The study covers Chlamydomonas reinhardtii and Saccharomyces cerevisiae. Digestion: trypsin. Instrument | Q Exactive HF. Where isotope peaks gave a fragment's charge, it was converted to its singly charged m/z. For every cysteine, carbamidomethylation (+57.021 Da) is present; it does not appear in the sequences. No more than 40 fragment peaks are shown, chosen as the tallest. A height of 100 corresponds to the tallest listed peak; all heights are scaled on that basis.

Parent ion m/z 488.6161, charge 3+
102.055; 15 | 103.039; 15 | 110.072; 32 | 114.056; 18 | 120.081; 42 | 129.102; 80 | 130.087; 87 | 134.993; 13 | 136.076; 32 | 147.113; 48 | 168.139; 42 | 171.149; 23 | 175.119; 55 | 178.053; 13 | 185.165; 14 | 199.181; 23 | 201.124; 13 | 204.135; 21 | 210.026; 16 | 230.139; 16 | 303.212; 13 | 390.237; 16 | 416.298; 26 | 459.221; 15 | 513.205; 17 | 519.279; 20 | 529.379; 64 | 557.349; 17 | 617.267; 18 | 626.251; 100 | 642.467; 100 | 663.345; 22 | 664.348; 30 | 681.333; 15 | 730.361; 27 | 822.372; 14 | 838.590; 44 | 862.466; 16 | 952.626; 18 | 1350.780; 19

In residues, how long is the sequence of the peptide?
13 residues.

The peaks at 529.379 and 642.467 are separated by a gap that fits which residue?
Subtraction gives 113.088, which matches the residue mass of leucine or isoleucine (L/I) (113.084).

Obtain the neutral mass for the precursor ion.
The expression (m/z − 1.00728) × 3 evaluates to 1462.826 Da.

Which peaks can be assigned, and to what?
175.119 is y1, 303.212 is y2, 416.298 is y3, 529.379 is y4, 642.467 is y5, 838.590 is y7, 952.626 is y8, 1350.780 is y12, 114.056 is b1, 626.251 is b6, 822.372 is b8, 459.221 is b9-18^2, 110.072 is imm(H)

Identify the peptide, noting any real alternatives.
[+42.0106]-ASSSHNPVILLKR
Conf.: very strong